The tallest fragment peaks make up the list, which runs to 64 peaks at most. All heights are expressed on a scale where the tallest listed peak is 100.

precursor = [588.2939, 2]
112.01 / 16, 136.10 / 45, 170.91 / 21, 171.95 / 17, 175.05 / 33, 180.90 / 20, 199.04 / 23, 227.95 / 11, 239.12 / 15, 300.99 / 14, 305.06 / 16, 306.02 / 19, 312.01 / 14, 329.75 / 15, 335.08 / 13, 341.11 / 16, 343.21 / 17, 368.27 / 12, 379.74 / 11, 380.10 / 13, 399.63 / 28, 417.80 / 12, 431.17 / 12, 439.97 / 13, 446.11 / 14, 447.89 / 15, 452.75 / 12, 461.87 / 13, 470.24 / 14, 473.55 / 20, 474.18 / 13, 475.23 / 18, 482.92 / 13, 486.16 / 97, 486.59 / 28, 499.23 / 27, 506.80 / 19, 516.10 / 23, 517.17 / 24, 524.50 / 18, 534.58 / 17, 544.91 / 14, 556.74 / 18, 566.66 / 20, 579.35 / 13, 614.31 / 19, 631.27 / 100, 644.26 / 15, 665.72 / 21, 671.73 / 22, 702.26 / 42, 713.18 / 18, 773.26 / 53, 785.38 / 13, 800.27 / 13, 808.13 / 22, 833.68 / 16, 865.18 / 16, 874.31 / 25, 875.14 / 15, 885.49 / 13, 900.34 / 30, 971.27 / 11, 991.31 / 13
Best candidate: FGPTAANSSPAR [confident, 99%]
Calculated mass: 1174.5731 Da
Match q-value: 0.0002
Taxon: Cupriavidus necator
Observed mass: 1174.573 Da
Order taken from the database: F1-G2, P10-A11
Fragment ions: y1 = 175.05, y3 = 343.21, y5 = 517.17, y6 = 631.27, y7 = 702.26, y8 = 773.26, y9 = 874.31, y10 = 971.27, y10(2+) = 486.16, b5 = 474.18, a5 = 446.11, p-H2O(2+) = 579.35, y9 M+1 = 875.14

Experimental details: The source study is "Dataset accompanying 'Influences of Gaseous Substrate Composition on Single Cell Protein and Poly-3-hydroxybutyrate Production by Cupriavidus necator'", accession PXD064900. The sample originates from Cupriavidus necator H16. Experimental condition: strain: H16 (ATCC 17699); material: cell pellet; medium: defined minimal medium DSM 55 modified. Enzymatic digestion was performed using trypsin. Spectra from Orbitrap Fusion Lumos. Low-resolution MS/MS; allow 0.5 m/z on fragment masses.